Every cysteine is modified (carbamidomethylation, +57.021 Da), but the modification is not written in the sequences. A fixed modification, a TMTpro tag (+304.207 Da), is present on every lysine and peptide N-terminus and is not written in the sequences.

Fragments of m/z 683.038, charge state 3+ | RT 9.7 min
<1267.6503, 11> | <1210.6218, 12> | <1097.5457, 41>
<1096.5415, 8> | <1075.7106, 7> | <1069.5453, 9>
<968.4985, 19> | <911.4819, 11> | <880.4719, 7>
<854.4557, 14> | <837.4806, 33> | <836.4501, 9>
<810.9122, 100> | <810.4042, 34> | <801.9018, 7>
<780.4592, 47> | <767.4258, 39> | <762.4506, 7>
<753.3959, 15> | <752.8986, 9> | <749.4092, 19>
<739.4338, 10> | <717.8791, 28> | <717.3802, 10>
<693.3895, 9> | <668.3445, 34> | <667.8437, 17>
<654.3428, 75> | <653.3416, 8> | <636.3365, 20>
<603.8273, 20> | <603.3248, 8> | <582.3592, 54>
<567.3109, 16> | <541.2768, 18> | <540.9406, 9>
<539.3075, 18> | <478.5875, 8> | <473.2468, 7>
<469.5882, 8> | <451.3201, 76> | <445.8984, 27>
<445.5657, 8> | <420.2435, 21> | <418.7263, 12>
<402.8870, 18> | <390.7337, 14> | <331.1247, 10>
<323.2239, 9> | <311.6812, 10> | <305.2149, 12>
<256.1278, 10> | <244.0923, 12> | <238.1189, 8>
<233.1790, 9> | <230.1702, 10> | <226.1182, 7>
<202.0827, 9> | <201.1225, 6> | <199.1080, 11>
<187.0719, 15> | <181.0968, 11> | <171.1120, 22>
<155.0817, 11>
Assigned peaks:
451.3201 y1
582.3592 y2
780.4592 y4
390.7337 y4 2+
837.4806 y5
420.2435 b1
567.3109 b2
654.3428 b3
767.4258 b4
854.4557 b5
911.4819 b6
968.4985 b7
1097.5457 b8
1210.6218 b9
1267.6503 b10
762.4506 y4-H2O
636.3365 b3-H2O
749.4092 b4-H2O
836.4501 b5-H2O
539.3075 a2
739.4338 a4
1069.5453 a8
155.0817 internal GP
171.1120 internal LG
181.0968 internal PT-H2O
187.0719 internal GE
199.1080 internal PT
201.1225 internal SI
202.0827 internal SGG
238.1189 internal GPT-H2O
244.0923 internal GGE
256.1278 internal GPT
331.1247 internal SGGE
305.2149 intact tag
Best match: DFSISGGELGPTMK, 0.99
Theoretical neutral mass: 2046.0953 Da
Cleavages seen: 12 of 13
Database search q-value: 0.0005
From protein: Long-chain-fatty-acid--CoA ligase ACSBG1 (ACSBG1, Q96GR2)
Residues whose order the peaks leave open: P11-T12

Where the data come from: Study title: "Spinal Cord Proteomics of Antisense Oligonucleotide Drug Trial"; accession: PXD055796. Taxon: Homo sapiens. Enzyme: trypsin. Run on Orbitrap Astral, fragmented with HCD.